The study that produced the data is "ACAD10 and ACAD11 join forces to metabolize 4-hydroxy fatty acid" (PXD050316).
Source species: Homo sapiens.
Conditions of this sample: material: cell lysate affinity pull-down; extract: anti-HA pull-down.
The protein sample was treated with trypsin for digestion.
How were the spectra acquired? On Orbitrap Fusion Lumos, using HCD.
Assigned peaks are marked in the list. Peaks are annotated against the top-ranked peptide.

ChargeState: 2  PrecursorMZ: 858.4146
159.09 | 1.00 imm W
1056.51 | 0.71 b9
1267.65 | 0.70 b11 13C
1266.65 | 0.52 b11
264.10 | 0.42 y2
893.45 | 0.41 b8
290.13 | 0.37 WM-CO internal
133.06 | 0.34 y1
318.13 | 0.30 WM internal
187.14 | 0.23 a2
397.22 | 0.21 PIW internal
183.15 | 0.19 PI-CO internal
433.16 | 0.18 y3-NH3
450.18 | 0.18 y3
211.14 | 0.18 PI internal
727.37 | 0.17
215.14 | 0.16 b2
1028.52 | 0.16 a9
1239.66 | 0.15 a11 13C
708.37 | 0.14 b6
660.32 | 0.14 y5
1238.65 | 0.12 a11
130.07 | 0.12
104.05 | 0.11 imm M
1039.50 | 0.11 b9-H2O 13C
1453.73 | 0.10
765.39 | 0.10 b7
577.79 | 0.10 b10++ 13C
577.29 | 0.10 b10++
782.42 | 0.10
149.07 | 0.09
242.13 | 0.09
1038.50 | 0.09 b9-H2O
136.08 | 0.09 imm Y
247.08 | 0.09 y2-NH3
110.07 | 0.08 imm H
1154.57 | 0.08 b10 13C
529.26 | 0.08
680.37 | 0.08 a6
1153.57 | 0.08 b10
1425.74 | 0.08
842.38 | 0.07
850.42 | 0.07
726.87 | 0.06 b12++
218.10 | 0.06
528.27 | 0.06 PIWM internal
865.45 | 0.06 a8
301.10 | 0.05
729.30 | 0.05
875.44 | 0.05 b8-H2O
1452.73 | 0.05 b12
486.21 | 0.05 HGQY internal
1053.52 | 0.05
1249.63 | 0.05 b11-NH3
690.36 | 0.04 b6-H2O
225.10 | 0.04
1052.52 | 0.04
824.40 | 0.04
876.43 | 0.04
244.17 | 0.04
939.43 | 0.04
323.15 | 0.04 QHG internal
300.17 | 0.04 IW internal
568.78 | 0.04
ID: TLLDQHGQYPIWMN
Probability: 0.99
Mods: none | Molecular formula: C78H114N20O22S | Calculated mass: 1714.8137 Da | Cleavages seen: 9 of 13 | Source protein: Protein LLP homolog (LLPH, Q9BRT6) | Residues: 85-98 | Order not shown by the fragments: T1-L2, L3-H6